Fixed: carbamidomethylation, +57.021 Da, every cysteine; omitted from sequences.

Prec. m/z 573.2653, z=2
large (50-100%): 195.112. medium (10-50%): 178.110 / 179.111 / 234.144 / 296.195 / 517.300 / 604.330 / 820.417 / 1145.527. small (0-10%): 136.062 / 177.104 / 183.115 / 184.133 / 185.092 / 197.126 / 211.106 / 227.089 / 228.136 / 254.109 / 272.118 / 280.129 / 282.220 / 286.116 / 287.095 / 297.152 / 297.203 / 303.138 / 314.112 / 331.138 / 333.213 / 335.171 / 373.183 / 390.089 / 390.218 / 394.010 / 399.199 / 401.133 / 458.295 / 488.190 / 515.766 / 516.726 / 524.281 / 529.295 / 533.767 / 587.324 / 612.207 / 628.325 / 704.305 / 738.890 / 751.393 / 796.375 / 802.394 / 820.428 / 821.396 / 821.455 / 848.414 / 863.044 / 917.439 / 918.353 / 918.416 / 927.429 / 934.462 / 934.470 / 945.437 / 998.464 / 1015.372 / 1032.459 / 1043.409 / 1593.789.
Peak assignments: 234.14 is y2 +SK, 333.21 is y3 +V, 517.30 is y5 +PS, 604.33 is y6 +S, 751.39 is y7 +F, 1032.46 is y9 +NS[Phospho], 516.73 is y9^2+, 228.14 is b2 +LN, 820.42 is y8-98, 934.46 is y9-98, 211.11 is b2-17, 297.15 is b3-98, 612.21 is b5-17, 524.28 is precursor-98^2+, 1145.53 is precursor
Candidate: LNS[Phospho]FSPSVSK
Match confidence: 0.99
Mods: phosphorylation on S3
Precursor error: -0.4 ppm
Matched intensity: 31%
Backbone bonds with an ion: 7 of 9
Measured neutral mass: 1144.516 Da
Order not fixed by the main ion series: P6-S7, S9-K10

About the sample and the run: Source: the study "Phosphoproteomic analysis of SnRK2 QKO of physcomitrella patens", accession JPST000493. Conditions of this sample: organism: Physcomitrella patens. Digestion was done with trypsin. Acquisition was done on TripleTOF 5600.